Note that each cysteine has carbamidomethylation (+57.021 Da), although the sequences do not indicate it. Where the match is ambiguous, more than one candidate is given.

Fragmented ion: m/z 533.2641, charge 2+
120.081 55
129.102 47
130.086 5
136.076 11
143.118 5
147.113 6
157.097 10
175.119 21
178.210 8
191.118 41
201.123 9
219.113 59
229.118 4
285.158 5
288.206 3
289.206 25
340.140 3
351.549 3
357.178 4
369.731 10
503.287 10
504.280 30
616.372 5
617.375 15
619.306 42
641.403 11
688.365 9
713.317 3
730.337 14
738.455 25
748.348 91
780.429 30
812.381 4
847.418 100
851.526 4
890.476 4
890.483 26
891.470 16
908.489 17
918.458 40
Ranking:
1. FAVEDTLDR (prob. 0.99)
PTMs: none | Elemental formula: C46H72N12O17 | Explained intensity: 61% | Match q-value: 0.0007 | Protein: B-related factor 1 (LOC113498885, A0A7E5W2V6) | Protein positions: 365-373 | Species: Trichoplusia ni | Precursor neutral mass: 1064.514 Da | Residues the ladder does not order: T6-D8
Fragment matches: {"120.08": "immonium F", "175.12": "y1", "191.12": "a2", "201.12": "internal-VE-CO", "219.11": "b2", "229.12": "internal-VE", "504.28": "y4", "619.31": "y5", "730.34": "y6-H2O", "748.35": "y6", "847.42": "y7", "918.46": "y8"}

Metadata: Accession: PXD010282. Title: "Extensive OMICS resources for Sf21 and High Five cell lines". Species in the dataset: Spodoptera frugiperda and Trichoplusia ni. Conditions of this sample: strain: High Five; material: cells; extract: tryptic peptides, high pH reversed-phase prefractionated; method: MaxQuant Andromeda peak list, HCD FTMS. Protein digestion was performed with trypsin. Peaks come from MaxQuant's processed lists, in which most multiply charged fragments are given as 1+.